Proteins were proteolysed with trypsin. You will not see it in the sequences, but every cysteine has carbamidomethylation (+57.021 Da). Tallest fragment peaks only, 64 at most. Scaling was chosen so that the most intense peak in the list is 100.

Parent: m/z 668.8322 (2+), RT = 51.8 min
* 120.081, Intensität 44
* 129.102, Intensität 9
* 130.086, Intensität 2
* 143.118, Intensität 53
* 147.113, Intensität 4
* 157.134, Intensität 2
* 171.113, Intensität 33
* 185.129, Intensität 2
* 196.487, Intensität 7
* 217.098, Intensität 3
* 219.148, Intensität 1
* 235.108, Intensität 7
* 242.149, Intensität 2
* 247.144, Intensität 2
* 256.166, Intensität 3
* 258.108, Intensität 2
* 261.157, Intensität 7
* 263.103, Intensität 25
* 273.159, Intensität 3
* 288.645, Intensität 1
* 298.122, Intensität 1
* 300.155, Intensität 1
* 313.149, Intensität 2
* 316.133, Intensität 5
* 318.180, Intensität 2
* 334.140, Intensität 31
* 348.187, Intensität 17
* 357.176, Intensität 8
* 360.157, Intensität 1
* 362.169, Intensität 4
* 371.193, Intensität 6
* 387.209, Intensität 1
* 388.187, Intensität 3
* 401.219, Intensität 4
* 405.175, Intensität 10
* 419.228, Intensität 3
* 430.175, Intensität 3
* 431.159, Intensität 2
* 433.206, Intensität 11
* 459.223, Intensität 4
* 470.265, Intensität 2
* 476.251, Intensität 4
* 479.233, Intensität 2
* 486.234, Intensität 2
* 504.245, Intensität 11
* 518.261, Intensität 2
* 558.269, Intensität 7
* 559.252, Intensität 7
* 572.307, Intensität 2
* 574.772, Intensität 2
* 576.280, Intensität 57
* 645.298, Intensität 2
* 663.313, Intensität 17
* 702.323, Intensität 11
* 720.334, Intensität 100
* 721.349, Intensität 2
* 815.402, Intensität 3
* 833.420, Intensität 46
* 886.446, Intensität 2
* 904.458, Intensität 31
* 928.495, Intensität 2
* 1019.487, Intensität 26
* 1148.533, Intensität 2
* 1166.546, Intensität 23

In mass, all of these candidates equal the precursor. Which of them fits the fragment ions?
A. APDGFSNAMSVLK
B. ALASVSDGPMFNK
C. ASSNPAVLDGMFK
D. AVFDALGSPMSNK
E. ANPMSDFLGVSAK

D, that is, AVFDALGSPMSNK. Count of matched b and y ions: 1 for A, 4 for B, 2 for C, 15 for D and 1 for E.

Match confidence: 0.99
Explained peaks: y1 147.113, y2 261.157, y3 348.187, y4 479.233, y5 576.280, y6 663.313, y7 720.334, y8 833.420, y9 904.458, y10 1019.487, y11 1166.546, b2 171.113, b3 318.180, b4 433.206, b5 504.245, y1-H2O 129.102, y1-NH3 130.086, y5-H2O 558.269, y5-NH3 559.252, y6-H2O 645.298, y7-H2O 702.323, y8-H2O 815.402, y9-H2O 886.446, y11-H2O 1148.533, y11-H2O^2 574.772, b5-H2O 486.234, a2 143.118, a5 476.251, internal AL-CO 157.134, internal AL 185.129, internal VF-CO 219.148, internal FD-CO 235.108, internal ALG 242.149, internal VF 247.144, internal FD 263.103, internal SPM-H2O 298.122, internal DAL 300.155, internal SPM 316.133, internal FDA 334.140, internal DALG 357.176, internal VFD 362.169, internal PMSN 430.175, F immonium 120.081